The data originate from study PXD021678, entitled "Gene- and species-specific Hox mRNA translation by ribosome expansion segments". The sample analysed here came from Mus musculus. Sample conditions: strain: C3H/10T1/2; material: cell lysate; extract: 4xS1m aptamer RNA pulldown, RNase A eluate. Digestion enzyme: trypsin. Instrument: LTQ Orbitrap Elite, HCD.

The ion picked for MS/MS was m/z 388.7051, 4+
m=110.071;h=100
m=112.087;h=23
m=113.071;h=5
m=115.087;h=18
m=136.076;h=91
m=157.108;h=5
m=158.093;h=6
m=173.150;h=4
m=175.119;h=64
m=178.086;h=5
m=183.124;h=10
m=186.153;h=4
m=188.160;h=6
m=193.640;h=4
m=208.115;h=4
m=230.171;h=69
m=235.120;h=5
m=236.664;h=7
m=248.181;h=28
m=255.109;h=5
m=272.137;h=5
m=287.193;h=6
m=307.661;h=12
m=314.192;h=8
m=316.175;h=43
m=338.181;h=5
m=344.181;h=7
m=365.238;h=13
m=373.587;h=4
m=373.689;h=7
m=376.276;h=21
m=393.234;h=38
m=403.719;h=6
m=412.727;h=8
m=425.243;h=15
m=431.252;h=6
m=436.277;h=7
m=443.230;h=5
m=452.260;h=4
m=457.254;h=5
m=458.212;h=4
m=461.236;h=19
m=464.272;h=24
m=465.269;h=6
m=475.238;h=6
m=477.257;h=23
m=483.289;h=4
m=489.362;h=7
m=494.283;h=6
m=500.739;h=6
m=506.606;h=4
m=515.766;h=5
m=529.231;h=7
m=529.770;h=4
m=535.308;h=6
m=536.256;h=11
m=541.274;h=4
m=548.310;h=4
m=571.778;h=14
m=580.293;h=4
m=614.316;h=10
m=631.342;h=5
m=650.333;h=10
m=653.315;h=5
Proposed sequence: (tmt)-YAADRN(deam)HYRR
Posterior probability: 99%
Modifications: a TMT 6/10/11-plex tag on the N-terminus and deamidation on N6
Monoisotopic mass: 1550.7905 Da
Error: +0.5 ppm
Bonds covered: 8 of 9
Organism: Mus musculus
Precursor neutral mass: 1550.791 Da
Residues whose order the peaks leave open: Y8-R9
Annotated peaks:
imm H	110.071
imm Y	136.076
whole tag	230.171
y1	175.119
y4²⁺	316.175
b1	393.234
b2	464.272
y3-NH3	477.257
imm R-NH3	112.087
b6²⁺	461.236
y9-NH3²⁺	571.778
a1	365.238
y4-NH3²⁺	307.661
y8-NH3²⁺	536.256
b4	650.333
y4-NH3	614.316
y2-NH3	314.192
y5²⁺	373.689
a2	436.277
y1-NH3	158.093
b5²⁺	403.719
y7-NH3²⁺	500.739
b3	535.308
y3	494.283
y1-H2O	157.108
y4	631.342
y6-NH3²⁺	443.230
int DR	272.137
y9²⁺	580.293
b7²⁺	529.770